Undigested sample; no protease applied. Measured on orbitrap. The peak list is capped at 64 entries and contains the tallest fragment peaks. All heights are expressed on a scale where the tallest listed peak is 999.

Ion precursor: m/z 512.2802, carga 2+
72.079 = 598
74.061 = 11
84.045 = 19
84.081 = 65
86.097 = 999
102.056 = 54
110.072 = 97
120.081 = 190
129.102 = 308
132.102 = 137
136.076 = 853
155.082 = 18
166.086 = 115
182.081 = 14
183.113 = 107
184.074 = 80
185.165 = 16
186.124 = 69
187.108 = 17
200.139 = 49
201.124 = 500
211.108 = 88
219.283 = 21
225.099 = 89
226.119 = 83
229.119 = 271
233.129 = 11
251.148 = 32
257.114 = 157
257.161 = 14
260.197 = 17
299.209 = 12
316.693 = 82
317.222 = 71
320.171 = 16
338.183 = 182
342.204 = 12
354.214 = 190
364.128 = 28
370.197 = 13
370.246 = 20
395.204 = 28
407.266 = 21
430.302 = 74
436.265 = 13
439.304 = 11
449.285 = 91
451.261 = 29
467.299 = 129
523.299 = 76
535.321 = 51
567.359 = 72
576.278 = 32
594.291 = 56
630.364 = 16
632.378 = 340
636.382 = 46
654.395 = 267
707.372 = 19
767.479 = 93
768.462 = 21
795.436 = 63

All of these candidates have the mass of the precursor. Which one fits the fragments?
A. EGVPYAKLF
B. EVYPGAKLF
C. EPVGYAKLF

Candidate B, EVYPGAKLF.

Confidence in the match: very high
What each peak is: 86.097 is imm(L/I), 136.076 is imm(Y), 201.124 is a2, 632.378 is y6, 229.119 is b2, 354.214 is int(PGAK), 120.081 is imm(F), 467.299 is int(PGAKL), 166.086 is y1, 211.108 is b2-H2O, 226.119 is int(PGA), 316.693 is y6(2+), 84.081 is imm(K-NH3), 795.436 is y7, 102.056 is a1, 535.321 is y5, 200.139 is int(AK), 407.266 is y3, 370.246 is int(GAKL), 84.045 is imm(E-H2O), 155.082 is int(PG), 257.161 is int(GAK)